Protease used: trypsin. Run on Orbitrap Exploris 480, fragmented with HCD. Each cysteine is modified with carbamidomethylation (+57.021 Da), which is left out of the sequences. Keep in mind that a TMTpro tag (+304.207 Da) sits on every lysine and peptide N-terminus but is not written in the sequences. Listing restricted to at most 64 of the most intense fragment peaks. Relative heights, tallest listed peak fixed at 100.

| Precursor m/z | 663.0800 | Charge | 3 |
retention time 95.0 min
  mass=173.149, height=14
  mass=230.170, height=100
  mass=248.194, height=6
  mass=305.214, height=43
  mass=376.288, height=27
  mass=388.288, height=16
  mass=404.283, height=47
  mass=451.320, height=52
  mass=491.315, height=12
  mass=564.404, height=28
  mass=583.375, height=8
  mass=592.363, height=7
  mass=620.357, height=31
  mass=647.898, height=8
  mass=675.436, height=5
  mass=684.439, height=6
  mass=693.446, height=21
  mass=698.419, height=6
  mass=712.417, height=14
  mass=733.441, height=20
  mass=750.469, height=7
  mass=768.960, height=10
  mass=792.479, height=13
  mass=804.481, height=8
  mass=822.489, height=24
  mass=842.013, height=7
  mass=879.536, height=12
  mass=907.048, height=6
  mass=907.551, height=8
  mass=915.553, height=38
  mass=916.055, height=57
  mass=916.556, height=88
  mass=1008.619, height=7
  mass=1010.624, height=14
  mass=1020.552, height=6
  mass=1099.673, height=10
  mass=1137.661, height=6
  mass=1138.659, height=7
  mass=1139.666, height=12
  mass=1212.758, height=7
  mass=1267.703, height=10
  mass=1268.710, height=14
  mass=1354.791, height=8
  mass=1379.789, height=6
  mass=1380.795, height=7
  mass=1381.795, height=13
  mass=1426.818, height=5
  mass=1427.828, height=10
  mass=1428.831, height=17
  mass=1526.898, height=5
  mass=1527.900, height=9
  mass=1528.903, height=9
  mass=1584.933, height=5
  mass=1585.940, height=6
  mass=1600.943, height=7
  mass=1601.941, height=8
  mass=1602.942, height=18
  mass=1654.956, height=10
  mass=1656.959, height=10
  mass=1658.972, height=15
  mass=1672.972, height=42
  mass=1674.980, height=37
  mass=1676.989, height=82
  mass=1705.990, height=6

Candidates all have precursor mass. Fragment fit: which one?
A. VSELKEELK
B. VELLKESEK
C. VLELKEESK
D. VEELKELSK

Answer: A (VSELKEELK). Ion types: b and y; matched: 14 for A, 4 for B, 4 for C and 5 for D.

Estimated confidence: 0.99
What each peak is:
451.320  y1
404.283  b1
305.214  cleaved tag
620.357  b3
564.404  y2
376.288  a1
822.489  y4
693.446  y3
733.441  b4
712.417  b7++
792.479  y8++
491.315  b2
768.960  b8++
647.898  b6++
804.481  y4-H2O
583.375  b5++
592.363  a3
684.439  y6++
675.436  y3-H2O